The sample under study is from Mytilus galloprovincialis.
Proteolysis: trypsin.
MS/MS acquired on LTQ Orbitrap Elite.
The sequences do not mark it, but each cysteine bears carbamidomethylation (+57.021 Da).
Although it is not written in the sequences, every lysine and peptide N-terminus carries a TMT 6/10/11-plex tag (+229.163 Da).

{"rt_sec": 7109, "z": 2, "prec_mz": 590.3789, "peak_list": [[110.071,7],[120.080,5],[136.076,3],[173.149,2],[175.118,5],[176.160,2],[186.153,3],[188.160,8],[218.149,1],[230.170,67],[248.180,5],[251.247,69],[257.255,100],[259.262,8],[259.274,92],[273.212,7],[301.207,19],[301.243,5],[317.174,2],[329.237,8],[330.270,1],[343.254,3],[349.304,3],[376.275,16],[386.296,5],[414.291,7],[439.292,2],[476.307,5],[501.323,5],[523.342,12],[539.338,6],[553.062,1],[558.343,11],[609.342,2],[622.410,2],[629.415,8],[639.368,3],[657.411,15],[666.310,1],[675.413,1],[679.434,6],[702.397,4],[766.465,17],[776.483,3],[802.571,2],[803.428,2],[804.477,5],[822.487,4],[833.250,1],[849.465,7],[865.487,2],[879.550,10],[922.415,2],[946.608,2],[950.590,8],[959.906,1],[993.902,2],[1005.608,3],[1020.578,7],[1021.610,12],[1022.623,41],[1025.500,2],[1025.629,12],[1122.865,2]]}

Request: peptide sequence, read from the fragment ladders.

Given a precursor m/z of 590.3789 and a charge of 2+, the neutral mass equals 1178.743 Da.

Series: y; read from: C-terminus; start: water plus a proton (19.018):
y1 376.275: +357.257 = K(+229.16)
y2 523.342: +147.067 = F
y3 622.410: +99.068 = V
y4 679.434: +57.024 = G
y5 766.465: +87.031 = S
y6 879.550: +113.085 = L/I
Subtracting the last y ion from MH+: 300.20 = A with the terminal +229.16

b ladder as read from the N-terminus, with a proton (1.007) as the base:
b1 301.207: +300.200 = A with the terminal +229.16
b2 414.291: +113.084 = L/I
b3 501.323: +87.032 = S
b4 558.343: +57.020 = G
b5 657.411: +99.068 = V
b6 804.477: +147.066 = F
From the end of the b ladder to the whole peptide (MH+, less water): 357.26 = K(+229.16)

The match is the peptide ALSGVFK. Its calculated mass is 1178.743 Da. These steps cannot tell L from I.

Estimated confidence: 0.99
Peak assignments:
ion	m/z
imm F	120.080
whole tag	230.170
a1	273.212
b1	301.207
y1	376.275
a2	386.296
b2	414.291
b3	501.323
y2	523.342
b4	558.343
y3	622.410
a5	629.415
b5	657.411
y4	679.434
y5	766.465
a6	776.483
b6	804.477
y6	879.550